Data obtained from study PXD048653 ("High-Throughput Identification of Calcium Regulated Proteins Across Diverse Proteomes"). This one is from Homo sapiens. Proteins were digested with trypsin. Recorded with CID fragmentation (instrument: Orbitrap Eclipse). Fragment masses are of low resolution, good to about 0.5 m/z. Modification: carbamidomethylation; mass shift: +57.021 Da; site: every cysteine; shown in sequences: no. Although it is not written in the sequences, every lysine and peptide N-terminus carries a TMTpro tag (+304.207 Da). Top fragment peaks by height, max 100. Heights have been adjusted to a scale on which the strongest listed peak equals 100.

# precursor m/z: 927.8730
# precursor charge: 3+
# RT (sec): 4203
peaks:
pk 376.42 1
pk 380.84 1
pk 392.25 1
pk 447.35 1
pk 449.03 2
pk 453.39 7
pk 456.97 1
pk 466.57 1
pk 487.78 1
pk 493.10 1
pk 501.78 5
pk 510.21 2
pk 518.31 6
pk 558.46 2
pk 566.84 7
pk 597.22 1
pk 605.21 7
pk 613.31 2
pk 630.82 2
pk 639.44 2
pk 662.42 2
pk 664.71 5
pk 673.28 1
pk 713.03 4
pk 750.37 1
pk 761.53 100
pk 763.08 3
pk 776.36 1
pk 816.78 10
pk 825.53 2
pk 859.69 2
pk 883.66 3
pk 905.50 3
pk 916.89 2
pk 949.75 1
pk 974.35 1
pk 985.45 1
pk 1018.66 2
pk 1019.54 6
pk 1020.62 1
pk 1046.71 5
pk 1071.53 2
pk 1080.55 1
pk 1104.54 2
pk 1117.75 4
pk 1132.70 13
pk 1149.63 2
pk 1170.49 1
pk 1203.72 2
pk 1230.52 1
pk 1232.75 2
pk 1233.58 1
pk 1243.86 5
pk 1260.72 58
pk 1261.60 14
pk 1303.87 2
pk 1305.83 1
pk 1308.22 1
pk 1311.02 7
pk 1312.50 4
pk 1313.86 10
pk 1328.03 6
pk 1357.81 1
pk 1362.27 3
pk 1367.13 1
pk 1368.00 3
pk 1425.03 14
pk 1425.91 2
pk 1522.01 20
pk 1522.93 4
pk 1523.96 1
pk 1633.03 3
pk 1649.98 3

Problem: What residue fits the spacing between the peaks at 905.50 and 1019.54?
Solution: With a residue mass of 114.04, asparagine (N) matches the gap of 114.04.

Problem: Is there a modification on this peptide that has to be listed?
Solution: Nope.

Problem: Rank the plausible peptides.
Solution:
#1 AAASGNENIQPPPLAYKK, almost certain, 99%

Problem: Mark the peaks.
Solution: y(2)+ (883.66), y(3)+ (1046.71), y(4)+ (1117.75), y(6)+ (1328.03), y(6)++ (664.71), y(7)+ (1425.03), y(7)++ (713.03), y(8)+ (1522.01), y(8)++ (761.53), y(9)+ (1649.98), y(9)++ (825.53), b(3)+ (518.31), b(7)+ (905.50), b(8)+ (1019.54), b(9)++ (566.84), b(10)+ (1260.72), y(9)-NH3+ (1633.03), y(9)-H2O++ (816.78), b(9)+ or y(15)++ (1132.70), b(8)+ isotope (1020.62), b(10)+ isotope (1261.60), y(7)+ isotope (1425.91), y(8)+ isotope (1522.93)

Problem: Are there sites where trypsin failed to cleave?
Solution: 1 left uncut: after K17.

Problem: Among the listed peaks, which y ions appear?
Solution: y2, y3, y4, y6, y7, y8 and y9.